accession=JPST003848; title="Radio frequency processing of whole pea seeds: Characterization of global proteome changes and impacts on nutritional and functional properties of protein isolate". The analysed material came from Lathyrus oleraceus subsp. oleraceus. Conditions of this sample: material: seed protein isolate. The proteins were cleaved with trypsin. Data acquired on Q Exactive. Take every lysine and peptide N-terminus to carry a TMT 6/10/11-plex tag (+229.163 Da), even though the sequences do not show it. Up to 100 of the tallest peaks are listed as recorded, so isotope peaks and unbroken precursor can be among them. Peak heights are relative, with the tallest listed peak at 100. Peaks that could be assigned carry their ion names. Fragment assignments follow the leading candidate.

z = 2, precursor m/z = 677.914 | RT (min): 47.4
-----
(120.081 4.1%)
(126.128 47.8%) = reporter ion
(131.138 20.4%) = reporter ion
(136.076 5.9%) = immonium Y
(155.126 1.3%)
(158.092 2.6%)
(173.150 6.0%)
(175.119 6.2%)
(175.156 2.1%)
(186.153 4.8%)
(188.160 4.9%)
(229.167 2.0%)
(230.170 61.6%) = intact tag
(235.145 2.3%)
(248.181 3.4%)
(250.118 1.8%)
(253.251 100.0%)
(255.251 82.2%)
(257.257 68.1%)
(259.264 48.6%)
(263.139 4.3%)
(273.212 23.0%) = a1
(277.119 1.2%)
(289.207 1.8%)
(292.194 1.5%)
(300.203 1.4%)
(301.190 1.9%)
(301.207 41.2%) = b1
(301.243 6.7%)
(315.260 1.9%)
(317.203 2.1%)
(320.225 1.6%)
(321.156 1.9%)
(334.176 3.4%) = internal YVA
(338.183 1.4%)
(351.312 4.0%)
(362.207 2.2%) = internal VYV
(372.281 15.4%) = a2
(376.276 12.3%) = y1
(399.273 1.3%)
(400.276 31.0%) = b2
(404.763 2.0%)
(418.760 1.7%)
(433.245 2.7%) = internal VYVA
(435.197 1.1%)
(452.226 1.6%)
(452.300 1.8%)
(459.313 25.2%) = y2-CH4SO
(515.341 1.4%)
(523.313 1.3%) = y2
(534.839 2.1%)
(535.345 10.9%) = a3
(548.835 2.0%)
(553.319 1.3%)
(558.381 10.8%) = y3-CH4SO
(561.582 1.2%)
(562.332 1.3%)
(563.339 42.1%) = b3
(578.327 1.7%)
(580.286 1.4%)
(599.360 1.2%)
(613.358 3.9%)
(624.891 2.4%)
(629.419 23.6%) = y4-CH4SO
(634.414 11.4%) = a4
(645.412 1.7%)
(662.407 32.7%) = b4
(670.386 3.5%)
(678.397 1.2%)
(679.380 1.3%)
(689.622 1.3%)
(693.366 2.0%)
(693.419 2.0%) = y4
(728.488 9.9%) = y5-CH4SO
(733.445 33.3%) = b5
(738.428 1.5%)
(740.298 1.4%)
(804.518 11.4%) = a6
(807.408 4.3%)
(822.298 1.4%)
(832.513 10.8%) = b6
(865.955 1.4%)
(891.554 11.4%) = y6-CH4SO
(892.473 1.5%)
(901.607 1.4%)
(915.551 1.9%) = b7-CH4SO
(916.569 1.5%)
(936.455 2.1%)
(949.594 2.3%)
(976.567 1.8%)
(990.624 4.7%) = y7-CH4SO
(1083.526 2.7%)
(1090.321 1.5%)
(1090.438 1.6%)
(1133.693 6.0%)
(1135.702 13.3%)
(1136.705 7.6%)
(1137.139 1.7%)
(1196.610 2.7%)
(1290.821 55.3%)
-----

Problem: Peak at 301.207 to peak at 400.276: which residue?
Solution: The gap amounts to 99.069; the matching residue is valine (V) at residue mass 99.068.

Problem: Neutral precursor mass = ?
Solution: A neutral mass of 1353.813 Da follows from (m/z − 1.00728) × 2.

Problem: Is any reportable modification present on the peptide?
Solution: Yes, it has oxidation on M7.

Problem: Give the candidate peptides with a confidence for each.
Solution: {"AVYVAVM[Oxidation]K": "99%"}

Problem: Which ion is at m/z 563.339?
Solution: m/z 563.339 represents b3, namely the first 3 residues (AVY), charge 1+.